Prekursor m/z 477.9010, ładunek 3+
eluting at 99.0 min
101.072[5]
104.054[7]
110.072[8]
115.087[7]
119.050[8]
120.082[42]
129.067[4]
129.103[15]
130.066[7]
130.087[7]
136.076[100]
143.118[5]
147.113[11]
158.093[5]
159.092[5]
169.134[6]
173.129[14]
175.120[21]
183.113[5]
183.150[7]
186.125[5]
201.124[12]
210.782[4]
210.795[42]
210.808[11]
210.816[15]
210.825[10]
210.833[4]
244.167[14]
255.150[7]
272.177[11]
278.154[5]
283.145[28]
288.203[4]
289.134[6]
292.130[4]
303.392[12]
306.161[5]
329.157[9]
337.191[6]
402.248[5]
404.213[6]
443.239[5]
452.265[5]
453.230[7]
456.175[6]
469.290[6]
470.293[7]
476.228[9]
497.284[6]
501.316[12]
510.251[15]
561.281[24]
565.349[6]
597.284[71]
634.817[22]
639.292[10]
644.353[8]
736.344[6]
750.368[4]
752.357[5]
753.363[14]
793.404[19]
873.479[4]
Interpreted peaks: 175.120 = y(1) +R, 306.161 = y(2) +M, 453.230 = y(3) +F, 510.251 = y(4) +G, 597.284 = y(5) +S, 793.404 = y(7) +PV, 561.281 = y(10)^2+ +GRD, 634.817 = y(11)^2+ +F, 639.292 = b(5), 736.344 = b(6) +P, 158.093 = y(1)-17, 289.134 = y(2)-17, 283.145 = a(2), 292.130 = int SGF, 329.157 = int GRD, 476.228 = int FGRD, 104.054 = immonium M, 120.082 = immonium F, 136.076 = immonium Y
Potential peptides: {"YFGRDPVSGFMR": "99%"}
Elemental formula: C65H94N18O17S
Theoretical neutral mass: 1430.6765 Da
Intensity explained: 52%
Organism: Drosophila melanogaster
Observed mass: 1430.681 Da
Order not shown by the fragments: G3-D5

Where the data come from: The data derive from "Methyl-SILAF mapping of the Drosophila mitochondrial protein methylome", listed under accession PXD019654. Origin (species): Drosophila melanogaster. Protein digestion was performed with trypsin. Fragmentation by HCD.